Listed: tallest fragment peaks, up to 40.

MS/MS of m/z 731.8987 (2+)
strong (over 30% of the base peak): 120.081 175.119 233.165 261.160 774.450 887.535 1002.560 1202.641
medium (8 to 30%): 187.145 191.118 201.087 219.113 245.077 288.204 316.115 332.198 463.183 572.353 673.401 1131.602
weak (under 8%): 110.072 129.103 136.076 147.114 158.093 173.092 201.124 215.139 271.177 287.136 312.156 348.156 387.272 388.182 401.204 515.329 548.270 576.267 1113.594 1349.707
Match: IFAEDITTGQVLR, 0.99
Chemical formula: C65H107N17O21; Calculated mass: 1461.7827 Da; Error: +0.1 ppm; Bond coverage: 12 of 12; Protein match: Nuclear pore membrane glycoprotein 210 (NUP210, Q8TEM1); Position in protein: 96-108; Species: Homo sapiens; Neutral mass: 1461.783 Da
Peak labels: [(233.165, "a2"), (120.081, "immonium F"), (774.450, "y7"), (261.160, "b2"), (887.535, "y8"), (1202.641, "y11"), (1002.560, "y9"), (175.119, "y1"), (1131.602, "y10"), (673.401, "y6"), (316.115, "internal AED"), (572.353, "y5"), (219.113, "internal FA"), (191.118, "internal FA-CO"), (332.198, "b3"), (463.183, "internal FAED"), (201.087, "internal AE"), (187.145, "internal IT-CO"), (288.204, "y2"), (245.077, "internal ED"), (271.177, "y2-NH3"), (173.092, "internal AE-CO"), (1349.707, "y12"), (1113.594, "y10-H2O"), (348.156, "internal FAE"), (576.267, "b5"), (215.139, "internal IT"), (387.272, "y3"), (287.136, "internal TGQ"), (158.093, "y1-NH3"), (548.270, "a5"), (515.329, "y4"), (388.182, "internal TTGQ")]

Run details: Sample origin: Homo sapiens. Recorded for this sample: clinical group: histologically normal; time: adult; material: monocytes; extract: basic reversed-phase peptide fractionation; method: basic reversed-phase fractionation, LTQ Orbitrap Velos; fraction: 21. MS/MS fragmentation: HCD.